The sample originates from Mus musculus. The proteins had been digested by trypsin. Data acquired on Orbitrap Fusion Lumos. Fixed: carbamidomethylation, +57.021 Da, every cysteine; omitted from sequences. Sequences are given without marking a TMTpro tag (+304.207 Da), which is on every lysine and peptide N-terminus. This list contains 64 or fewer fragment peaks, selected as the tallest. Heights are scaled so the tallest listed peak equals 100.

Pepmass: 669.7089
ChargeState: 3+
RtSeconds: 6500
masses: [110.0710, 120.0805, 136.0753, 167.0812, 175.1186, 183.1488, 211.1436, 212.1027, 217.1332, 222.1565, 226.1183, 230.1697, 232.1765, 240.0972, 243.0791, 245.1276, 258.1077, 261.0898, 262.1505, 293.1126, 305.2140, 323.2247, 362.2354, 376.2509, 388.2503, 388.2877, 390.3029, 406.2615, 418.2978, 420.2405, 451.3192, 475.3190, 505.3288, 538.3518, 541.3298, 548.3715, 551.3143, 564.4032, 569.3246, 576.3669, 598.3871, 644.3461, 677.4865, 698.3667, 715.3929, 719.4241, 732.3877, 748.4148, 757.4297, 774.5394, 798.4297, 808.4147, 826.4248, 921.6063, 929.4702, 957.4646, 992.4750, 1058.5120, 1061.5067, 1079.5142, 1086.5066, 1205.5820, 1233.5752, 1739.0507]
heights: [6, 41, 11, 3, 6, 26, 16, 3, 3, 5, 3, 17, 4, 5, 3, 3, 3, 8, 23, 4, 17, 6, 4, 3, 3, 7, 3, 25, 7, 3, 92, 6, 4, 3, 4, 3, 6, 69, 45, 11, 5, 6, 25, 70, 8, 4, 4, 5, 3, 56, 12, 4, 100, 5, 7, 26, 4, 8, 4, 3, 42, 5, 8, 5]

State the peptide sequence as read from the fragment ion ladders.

With m/z 669.7089 and charge 3+, the precursor has a neutral mass of 2006.105 Da.

y ladder (C-terminus first), start = water + proton (19.018):
y1 451.3192: +432.3014 = K(+304.21)
y2 564.4032: +113.0840 = L/I
y3 677.4865: +113.0833 = L/I
y4 774.5394: +97.0529 = P
y5 921.6063: +147.0669 = F
How far from the last y ion to MH+? 1085.51 = residues left unassigned

b series, read from the N-terminus, beginning at a proton (1.007):
b1 406.2615: +405.2542 = T with the terminal +304.21
b2 569.3246: +163.0631 = Y
b3 698.3667: +129.0421 = E
b4 826.4248: +128.0581 = Q
b5 957.4646: +131.0398 = M
b6 1086.5066: +129.0420 = E
b7 1233.5752: +147.0686 = F

The matching peptide is TYEQMEFPLLK; 2006.104 Da is its calculated mass. The mass differences alone cannot distinguish L from I.

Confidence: 99%
Interpreted peaks:
mz,ion
451.3192,y1
564.4032,y2
677.4865,y3
774.5394,y4
921.6063,y5
406.2615,b1
569.3246,b2
698.3667,b3
826.4248,b4
957.4646,b5
1086.5066,b6
1233.5752,b7
551.3143,b2-H2O
808.4147,b4-H2O
541.3298,a2
798.4297,a4
929.4702,a5
1058.5120,a6
1205.5820,a7
183.1488,PL-CO internal
211.1436,PL internal
217.1332,FP-CO internal
240.0972,EQ-H2O internal
243.0791,ME-H2O internal
245.1276,FP internal
258.1077,EQ internal
261.0898,ME internal
293.1126,YE internal
120.0805,imm(F)
136.0753,imm(Y)
305.2140,intact tag
Apparently also in the isolation window: YTYMEEMLGNVAGAR [z=3] - y1 175.1186, y7 644.3461, b3 732.3877, y8 757.4297, b5 992.4750